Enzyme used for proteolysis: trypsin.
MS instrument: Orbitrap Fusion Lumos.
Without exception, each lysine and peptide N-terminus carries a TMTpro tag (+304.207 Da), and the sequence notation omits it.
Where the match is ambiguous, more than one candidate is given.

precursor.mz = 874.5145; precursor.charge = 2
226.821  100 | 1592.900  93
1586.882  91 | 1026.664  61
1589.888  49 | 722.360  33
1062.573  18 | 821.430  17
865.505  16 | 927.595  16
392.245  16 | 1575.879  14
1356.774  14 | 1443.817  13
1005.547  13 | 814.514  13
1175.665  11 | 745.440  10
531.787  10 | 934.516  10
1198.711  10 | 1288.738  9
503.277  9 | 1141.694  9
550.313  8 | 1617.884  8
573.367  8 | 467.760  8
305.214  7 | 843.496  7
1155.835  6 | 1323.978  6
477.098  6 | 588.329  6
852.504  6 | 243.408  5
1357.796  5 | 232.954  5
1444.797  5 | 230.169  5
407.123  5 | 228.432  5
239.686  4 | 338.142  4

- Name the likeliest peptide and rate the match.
  SGTGDVLAGIITALR
Probability correct: 85%
Close rivals: SGTGDVLAGILTALR - 15%
I/L variants: identical fragment masses.

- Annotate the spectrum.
  573.367: y5
814.514: y8
927.595: y9
1026.664: y10
1141.694: y11
1198.711: y12
1356.774: y14
392.245: b1
550.313: b3
722.360: b5
821.430: b6
934.516: b7
1005.547: b8
1062.573: b9
1175.665: b10
1288.738: b11
865.505: precursor-H2O++
305.214: intact tag

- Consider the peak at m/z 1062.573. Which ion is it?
  m/z 1062.573 is due to b9, that is, the first 9 residues (SGTGDVLAG), charge 1+.